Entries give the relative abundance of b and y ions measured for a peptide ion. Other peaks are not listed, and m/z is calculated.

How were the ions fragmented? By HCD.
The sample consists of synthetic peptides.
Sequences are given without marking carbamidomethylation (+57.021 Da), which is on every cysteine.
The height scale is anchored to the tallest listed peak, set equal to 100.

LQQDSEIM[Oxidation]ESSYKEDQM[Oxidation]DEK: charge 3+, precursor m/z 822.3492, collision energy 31
147.113 13 y1+
242.150 100 b2+
276.155 28 y2+
370.208 13 b3+
391.182 14 y3+
538.218 10 y4+
666.276 22 y5+
688.288 12 y11++
752.809 13 y12++
781.303 9 y6+
826.327 32 y13++
882.869 20 y14++
910.346 20 y7+
947.390 15 y15++
990.906 18 y16++
1038.441 14 y8+
1048.420 29 y17++
1095.446 12 b18++
1112.449 33 y18++
1201.504 7 y9+
1288.536 11 y10+
1375.568 15 y11+
1504.611 7 y12+
1651.646 6 y13+

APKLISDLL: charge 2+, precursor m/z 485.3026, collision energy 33
132.102 60 y1+
169.097 7 b2+
245.186 16 y2+
297.192 11 b3+
363.213 10 b7++
410.276 26 b4+
523.360 24 b5+
610.392 6 b6+
725.419 100 b7+
801.508 4 y7+
838.503 29 b8+
898.561 2 y8+

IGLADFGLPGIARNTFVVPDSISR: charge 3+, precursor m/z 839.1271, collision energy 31
171.113 23 b2+
175.119 8 y1+
284.197 25 b3+
337.677 3 y6++
355.234 8 b4+
462.267 31 y4+
470.261 12 b5+
617.329 5 b6+
674.347 31 y6+
674.351 31 b7+
731.394 8 y13++
773.415 9 y7+
787.435 3 b8+
816.447 4 y15++
864.973 100 y16++
872.484 6 y8+
921.515 15 y17++
921.517 15 b18++
941.509 4 b10+
950.026 40 y18++
1019.552 4 y9+
1023.560 30 y19++
1081.074 23 y20++
1116.592 17 y21++
1201.645 5 y23++

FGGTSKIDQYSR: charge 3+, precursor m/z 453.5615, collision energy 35
175.119 48 y1+
205.097 32 b2+
262.119 5 b3+
262.151 15 y2+
425.214 31 y3+
455.243 30 y7++
498.759 27 y8++
549.283 11 y9++
553.273 54 y4+
577.794 23 y10++
578.293 14 b6+
606.304 98 y11++
668.300 88 y5+
781.384 100 y6+
909.479 18 y7+
996.511 16 y8+

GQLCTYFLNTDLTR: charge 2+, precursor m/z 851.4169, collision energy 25
175.119 8 y1+
186.087 65 b2+
276.167 12 y2+
299.171 44 b3+
389.251 11 y3+
459.202 16 b4+
504.278 13 y4+
560.250 14 b5+
605.325 20 y5+
702.335 20 y11++
719.368 68 y6+
723.313 15 b6+
758.877 37 y12++
822.906 1 y13++
832.452 68 y7+
870.381 11 b7+
979.521 100 y8+
983.466 11 b8+
1097.508 3 b9+
1142.584 62 y9+
1198.556 2 b10+
1243.632 66 y10+
1313.583 2 b11+
1403.662 47 y11+
1426.667 1 b12+
1516.746 15 y12+

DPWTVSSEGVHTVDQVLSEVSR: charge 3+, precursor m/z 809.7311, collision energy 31
175.119 28 y1+
213.087 48 b2+
399.166 43 b3+
500.214 28 b4+
577.294 20 y5+
685.357 45 y12++
690.378 31 y6+
763.402 19 y14++
827.923 11 y15++
871.439 18 y16++
914.955 87 y17++
917.505 25 y8+
964.490 62 y18++
1015.013 100 y19++
1032.532 45 y9+
1108.053 27 y20++
1131.600 25 y10+
1232.648 47 y11+
1369.707 32 y12+
1525.797 8 y14+

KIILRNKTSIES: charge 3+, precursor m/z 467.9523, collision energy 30
106.050 100 y1+
235.092 22 y2+
242.186 10 b2+
348.177 2 y3+
355.270 6 b3+
369.753 6 b6++
433.800 6 b7++
484.324 11 b8++
524.293 7 y9++
527.840 28 b9++
580.835 80 y10++
584.382 56 b10++
637.377 80 y11++
648.904 38 b11++
738.498 5 b6+
866.593 2 b7+

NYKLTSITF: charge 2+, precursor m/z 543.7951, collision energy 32
166.086 100 y1+
267.134 97 y2+
278.114 9 b2+
354.190 1 b6++
380.218 1 y3+
406.208 5 b3+
461.256 6 b8++
519.293 16 b4+
620.340 12 b5+
681.382 1 y6+
707.372 28 b6+
809.477 8 y7+
820.456 22 b7+
921.504 4 b8+
972.540 1 y8+

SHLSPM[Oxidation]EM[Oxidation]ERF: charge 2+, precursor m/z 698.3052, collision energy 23
225.098 100 b2+
322.187 3 y2+
338.182 81 b3+
425.214 59 b4+
615.766 15 b10++
654.789 14 y10++
971.396 75 y7+
1058.428 88 y8+
1171.512 80 y9+

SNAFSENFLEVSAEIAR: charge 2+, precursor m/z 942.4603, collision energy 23
175.119 9 y1+
202.082 14 b2+
246.156 24 y2+
273.119 45 b3+
359.240 18 y3+
420.188 25 b4+
488.283 21 y4+
507.220 10 b5+
559.320 26 y5+
636.262 10 b6+
646.352 100 y6+
689.354 1 y12++
732.870 2 y13++
745.420 53 y7+
750.305 11 b7+
806.404 19 y14++
841.923 19 y15++
874.463 65 y8+
897.374 23 b8+
898.944 1 y16++
987.547 66 y9+
1010.458 13 b9+
1134.615 26 y10+
1139.500 14 b10+
1238.569 22 b11+
1248.658 32 y11+
1325.601 6 b12+
1377.701 18 y12+
1396.638 2 b13+
1464.733 41 y13+
1525.681 4 b14+
1611.801 7 y14+
1638.765 3 b15+
1682.838 1 y15+
1709.802 1 b16+

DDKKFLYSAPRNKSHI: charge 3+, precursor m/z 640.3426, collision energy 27
132.102 4 y1+
244.129 6 b4++
269.161 14 y2+
356.193 7 y3+
359.156 8 b3+
487.251 15 b4+
534.772 4 b9++
586.812 23 y10++
643.354 38 y11++
716.888 100 y12++
747.404 5 b6+
780.936 90 y13++
782.418 6 b13++
851.485 7 y7+
894.463 6 b15++

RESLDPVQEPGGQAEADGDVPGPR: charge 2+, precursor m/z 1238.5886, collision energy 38
175.119 2 y1+
272.172 2 y2+
286.151 2 b2+
329.193 1 y3+
373.183 2 b3+
426.246 16 y4+
486.267 4 b4+
525.314 60 y5+
601.294 100 b5+
640.341 1 y6+
697.363 25 y7+
797.415 1 b7+
812.390 1 y8+
883.427 3 y9+
925.474 2 b8+
1012.469 1 y10+
1054.516 5 b9+
1083.506 1 y11+
1208.591 1 b11+
1268.587 1 y13+
1325.608 1 y14+
1393.671 1 b13+
1422.661 7 y15+
1551.703 1 y16+
1593.750 1 b15+
1779.814 2 b17+
1875.883 7 y19+
1951.863 2 b19+